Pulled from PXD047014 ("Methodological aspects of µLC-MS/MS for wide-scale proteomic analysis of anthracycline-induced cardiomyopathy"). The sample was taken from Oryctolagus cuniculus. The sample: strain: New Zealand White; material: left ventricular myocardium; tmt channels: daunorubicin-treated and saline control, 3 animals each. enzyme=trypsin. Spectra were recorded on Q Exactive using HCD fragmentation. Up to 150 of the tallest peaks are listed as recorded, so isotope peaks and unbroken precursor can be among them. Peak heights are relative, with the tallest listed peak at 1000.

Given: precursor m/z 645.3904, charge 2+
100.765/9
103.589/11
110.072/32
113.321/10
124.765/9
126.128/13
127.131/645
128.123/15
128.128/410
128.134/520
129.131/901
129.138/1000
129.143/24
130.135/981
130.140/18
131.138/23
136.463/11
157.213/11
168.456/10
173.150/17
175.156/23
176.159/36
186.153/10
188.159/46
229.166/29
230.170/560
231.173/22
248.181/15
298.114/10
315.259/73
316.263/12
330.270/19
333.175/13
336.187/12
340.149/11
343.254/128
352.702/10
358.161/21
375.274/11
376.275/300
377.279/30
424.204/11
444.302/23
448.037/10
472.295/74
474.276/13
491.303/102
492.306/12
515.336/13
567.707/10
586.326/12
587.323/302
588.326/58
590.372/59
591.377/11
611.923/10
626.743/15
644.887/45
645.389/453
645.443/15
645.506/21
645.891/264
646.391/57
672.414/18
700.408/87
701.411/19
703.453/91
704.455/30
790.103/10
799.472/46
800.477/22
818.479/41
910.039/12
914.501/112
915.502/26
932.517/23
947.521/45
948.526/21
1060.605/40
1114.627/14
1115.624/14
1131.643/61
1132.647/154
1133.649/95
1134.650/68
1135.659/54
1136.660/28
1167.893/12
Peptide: (+229.16)-LQ(+0.98)DLVDK(+229.16)
Reliability: confident, 99%
Also possible: none in contention
Elemental formula: C52[13C]8H102N10[15N]2O18
Interpreted peaks:
  126.128 tag reporter
  127.131 tag reporter
  128.123 tag reporter
  128.128 tag reporter
  128.134 tag reporter
  129.131 tag reporter
  129.138 tag reporter
  129.143 tag reporter
  130.135 tag reporter
  130.140 tag reporter
  131.138 tag reporter
  230.170 whole tag
  231.173 whole tag iso1
  315.259 a(1)
  316.263 a(1) iso1
  343.254 b(1)
  358.161 int. Q(+0.98)DL
  376.275 y(1)
  377.279 y(1) iso1
  444.302 a(2)
  472.295 b(2)
  474.276 y(2)-NH3
  491.303 y(2)
  492.306 y(2) iso1
  587.323 b(3)
  588.326 b(3) iso1
  590.372 y(3)
  591.377 y(3) iso1
  645.389 p^2
  645.891 p^2 iso1
  646.391 p^2 iso2
  672.414 a(4)
  700.408 b(4)
  701.411 b(4) iso1
  703.453 y(4)
  704.455 y(4) iso1
  799.472 b(5)
  800.477 b(5) iso1
  818.479 y(5)
  914.501 b(6)
  915.502 b(6) iso1
  947.521 y(6)
  948.526 y(6) iso1